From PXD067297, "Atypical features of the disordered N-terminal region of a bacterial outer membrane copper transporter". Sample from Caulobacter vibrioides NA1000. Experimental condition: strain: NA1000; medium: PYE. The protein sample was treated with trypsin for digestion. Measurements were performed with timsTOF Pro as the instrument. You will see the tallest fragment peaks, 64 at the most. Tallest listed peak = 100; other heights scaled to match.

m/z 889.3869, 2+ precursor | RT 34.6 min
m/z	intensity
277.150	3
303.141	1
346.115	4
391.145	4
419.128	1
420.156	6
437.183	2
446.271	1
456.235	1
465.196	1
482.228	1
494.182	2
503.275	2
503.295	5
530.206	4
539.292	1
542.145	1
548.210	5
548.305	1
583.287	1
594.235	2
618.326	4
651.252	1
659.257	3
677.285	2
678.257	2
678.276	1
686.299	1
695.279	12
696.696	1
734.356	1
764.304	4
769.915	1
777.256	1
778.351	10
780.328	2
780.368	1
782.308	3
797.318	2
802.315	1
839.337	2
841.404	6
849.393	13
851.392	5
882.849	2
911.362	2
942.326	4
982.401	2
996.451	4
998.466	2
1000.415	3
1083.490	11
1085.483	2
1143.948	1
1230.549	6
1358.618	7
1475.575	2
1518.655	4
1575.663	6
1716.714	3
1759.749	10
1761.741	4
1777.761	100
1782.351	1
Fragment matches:
346.12: int(GC[Carbamidomethyl]Q)
420.16: b4
446.27: y4
503.30: y5
530.21: b5-H2O
548.21: b5
618.33: y6
678.26: b6-NH3
695.28: b6
764.30: b7-H2O
778.35: y7
782.31: b7
849.39: y8
911.36: b8-H2O
982.40: b9-H2O
996.45: y9
1000.42: b9
1083.49: y10
1230.55: y11
1358.62: y12
1518.66: y13
1575.66: y14
1777.76: p
ID: TTGC[Carbamidomethyl]QFSFAC[Carbamidomethyl]DGSLAR
Posterior probability: 0.99
PTMs: carbamidomethylation on C4 and carbamidomethylation on C10; Theoretical neutral mass: 1776.7560 Da; Explained intensity: 71%; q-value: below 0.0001; Residues whose order the peaks leave open: S13-R16